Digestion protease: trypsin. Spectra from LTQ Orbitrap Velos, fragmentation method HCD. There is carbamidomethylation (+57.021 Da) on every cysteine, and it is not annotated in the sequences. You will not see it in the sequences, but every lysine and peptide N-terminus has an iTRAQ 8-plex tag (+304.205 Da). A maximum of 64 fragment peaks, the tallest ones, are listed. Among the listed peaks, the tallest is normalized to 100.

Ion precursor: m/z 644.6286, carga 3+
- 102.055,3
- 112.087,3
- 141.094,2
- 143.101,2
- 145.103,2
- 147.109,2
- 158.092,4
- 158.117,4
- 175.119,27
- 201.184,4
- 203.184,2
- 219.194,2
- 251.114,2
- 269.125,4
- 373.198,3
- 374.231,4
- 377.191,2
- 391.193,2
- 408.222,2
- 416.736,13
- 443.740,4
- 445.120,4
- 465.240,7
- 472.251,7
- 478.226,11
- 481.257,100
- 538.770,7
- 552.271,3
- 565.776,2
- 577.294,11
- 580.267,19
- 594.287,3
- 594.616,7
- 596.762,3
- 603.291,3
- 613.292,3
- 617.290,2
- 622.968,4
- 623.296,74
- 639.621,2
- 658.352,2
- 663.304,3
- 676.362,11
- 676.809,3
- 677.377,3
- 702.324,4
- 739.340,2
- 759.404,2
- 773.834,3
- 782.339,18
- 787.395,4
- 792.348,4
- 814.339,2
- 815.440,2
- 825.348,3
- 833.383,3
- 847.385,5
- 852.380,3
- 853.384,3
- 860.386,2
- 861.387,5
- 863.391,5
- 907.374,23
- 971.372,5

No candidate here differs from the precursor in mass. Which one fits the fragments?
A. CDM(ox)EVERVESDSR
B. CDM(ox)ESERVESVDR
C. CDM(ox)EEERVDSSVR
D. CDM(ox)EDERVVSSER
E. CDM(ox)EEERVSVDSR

Option D. b and y ions that find a matching peak: 7 for A, 6 for B, 6 for C, 13 for D and 7 for E.

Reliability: almost certain, 99%
Ions assigned:
E immonium: 102.055
R-NH3 immonium: 112.087
y1-NH3+: 158.092
y1+: 175.119
y3+: 391.193
y7-NH3++: 408.222
y7++: 416.736
b1+: 465.240
y8-H2O++: 472.251
y4+: 478.226
y8++: 481.257
y9++: 538.770
a2+: 552.271
y5+: 577.294
b2+: 580.267
y10-H2O++: 594.287
y10++: 603.291
prec-CH4SO+++: 623.296
y6-H2O+: 658.352
b3-CH4SO+: 663.304
y6+: 676.362
y11++: 676.809
y6+ isotope: 677.377
b4-CH4SO+: 792.348
y7-NH3+: 815.440
b5-CH4SO+: 907.374
b5+: 971.372